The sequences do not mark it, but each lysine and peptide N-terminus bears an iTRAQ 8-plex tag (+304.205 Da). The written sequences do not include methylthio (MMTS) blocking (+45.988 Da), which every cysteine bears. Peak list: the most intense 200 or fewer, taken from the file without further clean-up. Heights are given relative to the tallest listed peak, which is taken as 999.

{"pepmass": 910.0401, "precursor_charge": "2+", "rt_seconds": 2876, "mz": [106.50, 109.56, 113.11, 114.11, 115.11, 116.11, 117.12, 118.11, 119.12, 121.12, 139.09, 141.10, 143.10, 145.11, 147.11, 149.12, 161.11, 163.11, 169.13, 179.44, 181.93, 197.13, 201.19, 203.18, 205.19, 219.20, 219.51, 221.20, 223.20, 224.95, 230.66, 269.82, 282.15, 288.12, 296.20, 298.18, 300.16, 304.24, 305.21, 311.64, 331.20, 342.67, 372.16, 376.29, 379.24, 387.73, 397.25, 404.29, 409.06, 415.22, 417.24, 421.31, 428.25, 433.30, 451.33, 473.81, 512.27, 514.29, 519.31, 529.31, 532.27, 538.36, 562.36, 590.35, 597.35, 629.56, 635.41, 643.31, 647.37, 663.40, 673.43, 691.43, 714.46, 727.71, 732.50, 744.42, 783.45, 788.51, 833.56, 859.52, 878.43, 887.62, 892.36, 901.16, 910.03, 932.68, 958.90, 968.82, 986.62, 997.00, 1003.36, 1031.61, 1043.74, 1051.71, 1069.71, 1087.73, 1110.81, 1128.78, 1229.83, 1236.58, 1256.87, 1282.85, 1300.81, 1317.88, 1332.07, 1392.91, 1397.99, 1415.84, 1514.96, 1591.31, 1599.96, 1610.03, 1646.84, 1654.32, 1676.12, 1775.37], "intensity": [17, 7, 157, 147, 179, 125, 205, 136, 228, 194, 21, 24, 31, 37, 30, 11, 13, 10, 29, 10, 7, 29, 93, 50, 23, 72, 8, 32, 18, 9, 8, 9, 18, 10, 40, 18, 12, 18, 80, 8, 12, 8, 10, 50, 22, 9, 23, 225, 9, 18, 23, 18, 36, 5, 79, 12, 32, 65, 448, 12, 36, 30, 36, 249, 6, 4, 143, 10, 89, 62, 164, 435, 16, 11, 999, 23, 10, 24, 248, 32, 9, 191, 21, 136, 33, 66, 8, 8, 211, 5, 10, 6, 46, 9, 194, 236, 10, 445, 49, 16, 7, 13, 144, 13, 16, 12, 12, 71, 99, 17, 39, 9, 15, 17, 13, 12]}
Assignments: y4 (732.50), b2 (519.31), y8 (1128.78), b4 (691.43), b3 (590.35), y5 (833.56), b8 (1087.73), b1 (404.29), b7 (986.62), b8-18 (1069.71), b6 (887.62), b4-18 (673.43), y10 (1300.81), y3 (635.41), precursor-18(2+) (901.16), y1 (451.33), y11 (1415.84), y6 (932.68), a4 (663.40), a1 (376.29), y9 (1229.83), a3 (562.36), a6 (859.52), y2 (538.36), b5 (788.51)
Candidates:
1) VDATPVVTPPSK, 0.99
Modifications: only the fixed ones | Neutral mass: 1818.066 Da

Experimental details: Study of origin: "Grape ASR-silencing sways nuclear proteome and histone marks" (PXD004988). This one is from Vitis vinifera. The sample: strain: 41B embryogenic cell line; material: nuclei of embryogenic suspension cells; medium: half-strength MS medium with glycerol, maltose and naphthoxyacetic acid; extract: NaCl fraction (nucleosolic proteins); itraq mix: wild type (4 channels) and VvMSA-RNAi (4 channels). enzyme=trypsin. Instrument | LTQ Orbitrap Velos. Fragment tolerance: 0.5 m/z.